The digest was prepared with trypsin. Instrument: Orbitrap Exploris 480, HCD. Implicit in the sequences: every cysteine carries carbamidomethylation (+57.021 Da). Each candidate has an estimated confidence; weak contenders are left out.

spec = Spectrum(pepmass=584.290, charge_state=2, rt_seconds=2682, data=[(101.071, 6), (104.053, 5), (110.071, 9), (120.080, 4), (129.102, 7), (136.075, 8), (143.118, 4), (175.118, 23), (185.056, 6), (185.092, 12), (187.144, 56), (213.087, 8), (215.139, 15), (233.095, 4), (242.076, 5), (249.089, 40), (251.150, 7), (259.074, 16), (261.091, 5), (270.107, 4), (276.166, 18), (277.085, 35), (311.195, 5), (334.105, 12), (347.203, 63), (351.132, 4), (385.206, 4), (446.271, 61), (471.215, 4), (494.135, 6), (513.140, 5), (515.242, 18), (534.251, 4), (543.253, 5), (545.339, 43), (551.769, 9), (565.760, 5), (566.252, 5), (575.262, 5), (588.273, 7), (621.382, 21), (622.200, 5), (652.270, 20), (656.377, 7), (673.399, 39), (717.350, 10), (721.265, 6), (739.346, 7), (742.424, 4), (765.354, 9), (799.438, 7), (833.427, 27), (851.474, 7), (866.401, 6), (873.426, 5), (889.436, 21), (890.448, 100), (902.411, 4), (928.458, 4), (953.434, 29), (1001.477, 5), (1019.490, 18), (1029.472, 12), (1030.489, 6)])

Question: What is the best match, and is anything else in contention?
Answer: TLSTISNEM[Oxidation]R
Estimated probability: 99%

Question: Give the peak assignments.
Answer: imm M (104.05), y1 (175.12), a2 (187.14), b2 (215.14), b4-H2O (385.21), y5-CH4SO (588.27), y5 (652.27), y6 (765.35), y7 (866.40), y8-CH4SO (889.44), y8 (953.43)
Looks chimeric with: M[Oxidation]EGCQVVATR (2+), giving y2 (276.17), b2 (277.09), b3 (334.11), y3 (347.20), y4 (446.27), b4 (494.14), y5 (545.34), y6 (673.40), b6 (721.27), y7 (833.43), y8 (890.45), y9 (1019.49)